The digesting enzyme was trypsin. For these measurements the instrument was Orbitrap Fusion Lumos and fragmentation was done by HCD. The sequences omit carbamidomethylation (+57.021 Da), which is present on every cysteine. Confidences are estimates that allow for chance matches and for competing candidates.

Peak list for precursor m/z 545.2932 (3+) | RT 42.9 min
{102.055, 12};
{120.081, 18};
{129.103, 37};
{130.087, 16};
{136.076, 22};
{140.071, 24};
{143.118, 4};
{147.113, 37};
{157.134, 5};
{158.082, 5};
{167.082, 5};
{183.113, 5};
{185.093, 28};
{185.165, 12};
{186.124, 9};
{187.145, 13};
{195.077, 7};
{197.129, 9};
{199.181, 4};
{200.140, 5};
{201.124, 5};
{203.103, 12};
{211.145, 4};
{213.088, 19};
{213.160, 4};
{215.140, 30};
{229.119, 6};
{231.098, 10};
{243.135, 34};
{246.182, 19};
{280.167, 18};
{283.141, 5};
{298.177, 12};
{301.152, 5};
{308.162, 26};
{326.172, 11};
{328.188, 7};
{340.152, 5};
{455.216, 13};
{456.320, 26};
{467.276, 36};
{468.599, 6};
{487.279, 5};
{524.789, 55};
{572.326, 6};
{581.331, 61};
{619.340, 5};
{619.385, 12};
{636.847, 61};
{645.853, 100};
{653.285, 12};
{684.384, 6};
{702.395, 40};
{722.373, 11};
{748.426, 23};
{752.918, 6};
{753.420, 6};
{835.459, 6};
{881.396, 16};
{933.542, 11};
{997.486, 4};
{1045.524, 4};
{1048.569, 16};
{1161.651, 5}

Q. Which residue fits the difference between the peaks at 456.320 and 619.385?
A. The gap comes to 163.065. The residue that fits is tyrosine (Y), residue mass 163.063.

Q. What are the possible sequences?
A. ETIEIDGKEYPLVK
Confidence: very high
Could also be: none close

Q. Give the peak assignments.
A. 147.11 y(1) +K; 246.18 y(2) +V; 456.32 y(4) +PL; 619.39 y(5) +Y; 748.43 y(6) +E; 933.54 y(8) +GK; 467.28 y(8)²⁺; 1048.57 y(9) +D; 524.79 y(9)²⁺; 1161.65 y(10) +I; 581.33 y(10)²⁺; 645.85 y(11)²⁺ +E; 702.40 y(12)²⁺ +I; 468.60 y(12)³⁺; 752.92 y(13)²⁺ +T; 231.10 b(2) +ET; 129.10 y(1)-H2O; 130.09 y(1)-NH3; 572.33 y(10)-H2O²⁺; 636.85 y(11)-H2O²⁺; 213.09 b(2)-H2O; 326.17 b(3)-H2O; 455.22 b(4)-H2O; 997.49 b(9)-H2O; 102.06 a(1); 203.10 a(2); 185.17 int LV-CO; 186.12 int GK; 187.15 int TI-CO; 197.13 int TI-H2O; 201.12 int ID-CO; 211.15 int PL; 213.16 int LV; 215.14 int TI; 229.12 int ID; 243.14 int IE; 301.15 int DGK; 136.08 imm. Y; 753.42 y(13)²⁺+i